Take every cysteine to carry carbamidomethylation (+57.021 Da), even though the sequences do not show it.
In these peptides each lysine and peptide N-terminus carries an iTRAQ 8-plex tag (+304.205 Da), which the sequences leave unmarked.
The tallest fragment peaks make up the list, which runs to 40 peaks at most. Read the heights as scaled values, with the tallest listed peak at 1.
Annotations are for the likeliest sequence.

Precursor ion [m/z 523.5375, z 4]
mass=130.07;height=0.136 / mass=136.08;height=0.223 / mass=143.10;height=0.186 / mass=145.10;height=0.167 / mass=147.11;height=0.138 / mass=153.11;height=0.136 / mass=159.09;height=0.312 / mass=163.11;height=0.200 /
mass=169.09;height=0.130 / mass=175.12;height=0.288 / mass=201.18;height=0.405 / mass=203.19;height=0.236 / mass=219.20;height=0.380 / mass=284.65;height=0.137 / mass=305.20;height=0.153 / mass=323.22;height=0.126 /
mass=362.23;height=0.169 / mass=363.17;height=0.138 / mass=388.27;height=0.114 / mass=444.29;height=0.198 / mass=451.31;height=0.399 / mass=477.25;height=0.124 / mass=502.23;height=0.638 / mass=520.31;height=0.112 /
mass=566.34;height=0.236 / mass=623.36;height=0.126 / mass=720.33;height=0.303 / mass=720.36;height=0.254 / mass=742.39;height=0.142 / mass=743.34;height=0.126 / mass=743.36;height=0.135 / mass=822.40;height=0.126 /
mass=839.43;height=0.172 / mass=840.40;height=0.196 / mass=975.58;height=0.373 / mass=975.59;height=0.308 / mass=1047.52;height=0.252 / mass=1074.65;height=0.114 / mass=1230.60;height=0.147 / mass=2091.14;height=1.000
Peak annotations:
| m/z | ion |
|---|---|
| 175.12 | y1 |
| 975.59 | b6 |
| 1074.65 | b7 |
| 1230.60 | y10 |
Putative peptide: RLSSINVENVETNRR
Assignment confidence: fairly high, 90%
Explained intensity: 9%; Backbone bonds with an ion: 4 of 14; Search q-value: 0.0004; Species: Arachis hypogaea; Stretches of unproven order: R1-I5, E8-R14

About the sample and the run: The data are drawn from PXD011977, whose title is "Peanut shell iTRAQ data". Sample origin: Arachis hypogaea. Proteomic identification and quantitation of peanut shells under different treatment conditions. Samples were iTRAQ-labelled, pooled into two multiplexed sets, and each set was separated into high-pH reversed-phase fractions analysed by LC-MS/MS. Experimental condition: run type: fraction series; material: shell; extract: high-pH reversed-phase peptide fraction; itraq channels: mixed treatment conditions. Protease used: trypsin. Measurements were performed with TripleTOF 5600 as the instrument.